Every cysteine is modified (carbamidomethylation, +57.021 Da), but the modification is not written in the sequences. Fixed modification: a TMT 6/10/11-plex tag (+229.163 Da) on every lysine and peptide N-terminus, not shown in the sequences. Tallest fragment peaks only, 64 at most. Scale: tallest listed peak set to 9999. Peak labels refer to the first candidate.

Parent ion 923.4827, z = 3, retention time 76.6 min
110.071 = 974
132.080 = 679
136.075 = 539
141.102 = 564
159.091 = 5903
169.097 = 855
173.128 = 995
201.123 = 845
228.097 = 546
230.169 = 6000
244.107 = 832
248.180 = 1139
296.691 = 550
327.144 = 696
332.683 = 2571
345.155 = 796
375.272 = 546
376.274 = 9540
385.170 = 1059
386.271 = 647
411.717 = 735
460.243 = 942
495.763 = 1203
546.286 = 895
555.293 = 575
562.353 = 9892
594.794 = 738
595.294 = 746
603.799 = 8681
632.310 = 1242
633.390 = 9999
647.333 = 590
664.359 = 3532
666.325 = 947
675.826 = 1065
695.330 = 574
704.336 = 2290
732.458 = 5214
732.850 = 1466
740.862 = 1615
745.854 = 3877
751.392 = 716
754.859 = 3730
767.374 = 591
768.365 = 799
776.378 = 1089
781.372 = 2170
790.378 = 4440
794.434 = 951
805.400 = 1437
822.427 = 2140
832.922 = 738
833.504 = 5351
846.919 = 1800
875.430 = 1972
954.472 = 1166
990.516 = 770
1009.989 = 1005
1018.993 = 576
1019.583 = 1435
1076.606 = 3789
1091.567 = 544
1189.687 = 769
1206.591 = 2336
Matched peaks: y_1 = 376.27, y_2 = 562.35, y_3 = 633.39, y_4 = 732.46, y_5 = 833.50, y_6 = 1019.58, y_7 = 1076.61, y_8 = 1189.69, b_1 = 386.27, b_3 = 664.36, b_3++ = 332.68, b_4 = 751.39, b_5 = 822.43, b_5++ = 411.72, b_6++ = 460.24, b_7 = 990.52, b_7++ = 495.76, b_8 = 1091.57, b_8++ = 546.29, b_9 = 1206.59, b_9++ = 603.80, b_10++ = 632.31, b_11++ = 675.83, b_12++ = 704.34, b_13++ = 754.86, b_14++ = 790.38, b_15++ = 846.92, b_16++ = 875.43, b_18++ = 1018.99, b_3-NH3 = 647.33, b_5-NH3 = 805.40, b_9-H2O++ = 594.79, b_12-H2O++ = 695.33, b_13-H2O++ = 745.85, b_14-H2O++ = 781.37, b_18-H2O++ = 1009.99, a_5 = 794.43, internal AP-CO = 141.10, internal AP = 169.10, internal TV-CO = 173.13, internal TV = 201.12, internal GW = 244.11, internal GWT-H2O = 327.14, internal GWT = 345.16, internal PATD = 385.17, Imm-Y = 136.08, Imm-W = 159.09, tag ion = 230.17, b_9-H2O++ iso1 = 595.29
Candidates:
1. RYDSAPATDGSGTALGWTVAWK - 99%
Modifications: only the fixed ones
Elemental formula: C119[13C]8H192N30[15N]2O37
Bonds covered: 20 of 21
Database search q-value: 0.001
Protein's organism: Streptomyces avidinii

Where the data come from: Derived from Mus musculus. Sample conditions: material: CD4+ T cell blasts; extract: streptavidin affinity purification; mixed: p110δ-AviTag vs control pull-down, unstimulated vs TCR-stimulated. Digested with trypsin. Run on Q Exactive Plus, fragmented with HCD.